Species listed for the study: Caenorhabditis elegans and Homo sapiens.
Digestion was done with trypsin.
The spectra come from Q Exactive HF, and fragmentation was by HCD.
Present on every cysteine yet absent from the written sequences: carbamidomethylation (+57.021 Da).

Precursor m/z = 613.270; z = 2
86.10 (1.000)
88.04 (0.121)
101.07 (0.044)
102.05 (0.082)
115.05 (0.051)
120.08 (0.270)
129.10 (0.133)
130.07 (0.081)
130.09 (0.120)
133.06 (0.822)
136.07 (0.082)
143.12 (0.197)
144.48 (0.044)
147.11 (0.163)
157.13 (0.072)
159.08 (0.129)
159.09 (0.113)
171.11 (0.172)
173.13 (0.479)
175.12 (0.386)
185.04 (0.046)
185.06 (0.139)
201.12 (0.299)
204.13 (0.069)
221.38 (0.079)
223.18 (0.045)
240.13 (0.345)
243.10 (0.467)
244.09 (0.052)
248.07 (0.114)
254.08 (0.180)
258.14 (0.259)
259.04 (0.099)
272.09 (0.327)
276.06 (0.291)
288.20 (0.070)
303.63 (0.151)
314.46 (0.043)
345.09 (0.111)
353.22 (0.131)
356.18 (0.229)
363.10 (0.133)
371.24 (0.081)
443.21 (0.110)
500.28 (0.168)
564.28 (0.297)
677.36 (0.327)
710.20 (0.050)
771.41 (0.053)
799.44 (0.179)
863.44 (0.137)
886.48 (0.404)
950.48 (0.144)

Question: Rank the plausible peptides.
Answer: DCSWIEM[+15.9949]IR
Reliability: secure, 99%

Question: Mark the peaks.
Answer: 175.12 = y(1) +R | 288.20 = y(2) +I | 564.28 = y(4) +EM[+15.9949] | 677.36 = y(5) +I | 863.44 = y(6) +W | 950.48 = y(7) +S | 276.06 = b(2) +DC | 363.10 = b(3) +S | 371.24 = y(3)-CH4SO | 500.28 = y(4)-CH4SO | 799.44 = y(6)-CH4SO | 886.48 = y(7)-CH4SO | 345.09 = b(3)-H2O | 88.04 = a(1) | 248.07 = a(2) | 86.10 = imm. L/I | 102.05 = imm. E | 159.09 = imm. W

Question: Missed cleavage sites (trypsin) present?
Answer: It has none.

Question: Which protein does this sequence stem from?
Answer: Testis-expressed protein 10 (TEX10, Q9NXF1, Homo sapiens), residues 453 to 461.